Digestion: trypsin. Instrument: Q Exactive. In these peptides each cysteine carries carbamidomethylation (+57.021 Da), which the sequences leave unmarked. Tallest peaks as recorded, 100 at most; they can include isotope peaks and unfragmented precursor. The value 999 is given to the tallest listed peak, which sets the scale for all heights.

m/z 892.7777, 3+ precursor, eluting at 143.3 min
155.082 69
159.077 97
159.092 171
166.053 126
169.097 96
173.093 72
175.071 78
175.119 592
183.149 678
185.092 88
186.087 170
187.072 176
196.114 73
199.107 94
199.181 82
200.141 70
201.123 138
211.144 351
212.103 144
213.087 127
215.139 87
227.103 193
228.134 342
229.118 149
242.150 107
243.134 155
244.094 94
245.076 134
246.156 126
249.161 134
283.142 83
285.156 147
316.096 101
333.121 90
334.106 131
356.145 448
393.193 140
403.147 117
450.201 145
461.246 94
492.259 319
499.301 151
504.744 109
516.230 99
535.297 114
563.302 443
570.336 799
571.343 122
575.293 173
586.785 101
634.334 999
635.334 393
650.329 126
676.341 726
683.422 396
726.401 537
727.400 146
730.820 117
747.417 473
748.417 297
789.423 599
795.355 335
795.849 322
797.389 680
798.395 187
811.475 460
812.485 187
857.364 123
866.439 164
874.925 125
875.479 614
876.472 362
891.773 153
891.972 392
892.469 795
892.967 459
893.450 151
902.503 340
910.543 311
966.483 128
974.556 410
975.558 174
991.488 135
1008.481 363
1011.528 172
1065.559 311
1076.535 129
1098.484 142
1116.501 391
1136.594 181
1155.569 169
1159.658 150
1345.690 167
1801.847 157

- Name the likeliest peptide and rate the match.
  1) IGNHIDFPNYSSDELVQIAAVM[+15.9949]AR | very high, 99%

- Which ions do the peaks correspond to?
  175.119 is y1, 242.150 is AAV internal, 246.156 is y2, 285.156 is b3, 393.193 is y3, 492.259 is y4, 499.301 is y5-64, 504.744 is b9^2+, 535.297 is b5, 563.302 is y5, 570.336 is y6-64, 571.343 is y6-64 isotope, 634.334 is y6, 635.334 is y6 isotope, 650.329 is b6, 683.422 is y7-64, 730.820 is b13^2+, 747.417 is y7, 748.417 is y7 isotope, 795.355 is b14^2+, 797.389 is b7, 798.395 is b7 isotope, 811.475 is y8-64, 812.485 is y8-64 isotope, 875.479 is y8, 910.543 is y9-64, 974.556 is y9, 975.558 is y9 isotope, 1008.481 is b9, 1801.847 is b16

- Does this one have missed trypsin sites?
  Zero missed sites.